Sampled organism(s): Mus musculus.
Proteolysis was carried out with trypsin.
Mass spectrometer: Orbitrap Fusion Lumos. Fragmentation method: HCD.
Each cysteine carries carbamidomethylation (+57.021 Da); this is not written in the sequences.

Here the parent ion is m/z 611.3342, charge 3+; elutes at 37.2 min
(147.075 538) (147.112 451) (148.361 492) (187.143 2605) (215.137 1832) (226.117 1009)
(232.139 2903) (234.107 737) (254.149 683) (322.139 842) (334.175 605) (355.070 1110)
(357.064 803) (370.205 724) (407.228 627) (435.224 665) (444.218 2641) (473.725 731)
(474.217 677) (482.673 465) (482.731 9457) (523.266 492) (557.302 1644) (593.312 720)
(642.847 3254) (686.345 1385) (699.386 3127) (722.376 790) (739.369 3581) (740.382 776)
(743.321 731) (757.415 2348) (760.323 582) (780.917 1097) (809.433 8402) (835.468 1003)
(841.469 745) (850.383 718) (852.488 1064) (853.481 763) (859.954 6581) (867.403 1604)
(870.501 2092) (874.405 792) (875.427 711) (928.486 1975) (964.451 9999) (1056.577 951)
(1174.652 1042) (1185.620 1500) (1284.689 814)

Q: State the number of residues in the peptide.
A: Residue count: 15.

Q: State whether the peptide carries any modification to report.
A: Yes. On the peptide: a diglycine remnant of ubiquitin on K9.

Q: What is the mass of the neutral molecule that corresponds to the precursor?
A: Neutral mass: 1830.981 Da; formula: (m/z − 1.00728) × 3.

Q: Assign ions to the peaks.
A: 232.139 (y2+ +GR); 444.218 (y4+ +PD); 557.302 (y5+ +L); 686.345 (y6+ +E); 928.486 (y7+ +K[GG]); 1056.577 (y8+ +K); 1185.620 (y9+ +E); 593.312 (y9++); 1284.689 (y10+ +V); 642.847 (y10++); 699.386 (y11++ +I); 780.917 (y12++ +Y); 809.433 (y13++ +G); 859.954 (y14++ +T); 215.137 (b2+ +IT); 435.224 (b4+ +GY); 254.149 (b3-H2O+); 187.143 (a2+); 407.228 (a4+); 322.139 (int. TGY); 334.175 (int. GYI)

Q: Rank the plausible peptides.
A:
* ITGYIVEKK[GG]ELPDGR (good, 95%)

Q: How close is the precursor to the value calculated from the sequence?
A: Error in ppm: -1.7 (calculated m/z 611.3353).

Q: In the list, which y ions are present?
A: y2, y4, y5, y6, y7, y8, y9, y10, y11, y12, y13 and y14.